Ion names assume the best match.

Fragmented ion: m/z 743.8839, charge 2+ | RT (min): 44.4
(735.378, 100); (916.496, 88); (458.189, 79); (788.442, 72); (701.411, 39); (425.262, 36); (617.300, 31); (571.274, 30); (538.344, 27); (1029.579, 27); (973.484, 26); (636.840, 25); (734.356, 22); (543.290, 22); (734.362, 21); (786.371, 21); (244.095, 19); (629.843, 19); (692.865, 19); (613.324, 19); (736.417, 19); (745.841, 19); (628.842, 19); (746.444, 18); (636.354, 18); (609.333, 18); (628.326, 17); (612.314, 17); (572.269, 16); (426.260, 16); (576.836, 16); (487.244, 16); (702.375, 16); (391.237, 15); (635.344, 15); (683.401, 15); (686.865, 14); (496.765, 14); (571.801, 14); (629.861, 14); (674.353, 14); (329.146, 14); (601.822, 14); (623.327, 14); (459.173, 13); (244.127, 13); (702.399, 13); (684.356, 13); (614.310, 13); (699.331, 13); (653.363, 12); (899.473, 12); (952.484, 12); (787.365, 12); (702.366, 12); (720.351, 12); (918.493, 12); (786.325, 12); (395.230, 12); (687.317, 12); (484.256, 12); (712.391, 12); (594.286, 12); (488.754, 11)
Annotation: 425.26 is y3 +IHR, 538.34 is y4 +L, 701.41 is y5 +Y, 788.44 is y6 +S, 916.50 is y7 +Q, 1029.58 is y8 +L, 636.84 is y10++ +NE, 329.15 is b3 +DVN, 458.19 is b4 +E, 571.27 is b5 +L, 699.33 is b6 +Q, 786.37 is b7 +S, 899.47 is y7-NH3, 628.33 is y10-NH3++, 735.38 is precursor-NH3++, 244.10 is int(NE)
Call: DVNELQSYLIHR
Conf.: very high
Formula: C65H103N19O21
Calculated mass: 1485.7576 Da
Precursor error: -2.9 ppm
Share of listed intensity explained: 45%
Backbone bonds with an ion: 8 of 11
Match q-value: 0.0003
Precursor neutral mass: 1485.753 Da

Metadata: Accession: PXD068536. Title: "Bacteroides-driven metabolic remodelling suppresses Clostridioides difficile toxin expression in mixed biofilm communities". The sample is from Phocaeicola dorei CL02T00C15. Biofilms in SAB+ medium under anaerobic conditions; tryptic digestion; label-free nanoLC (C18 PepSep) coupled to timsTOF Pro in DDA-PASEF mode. Sample details: strain: CL02T00C15; medium: SAB+ broth. Proteins were digested with trypsin. MS used: timsTOF Pro.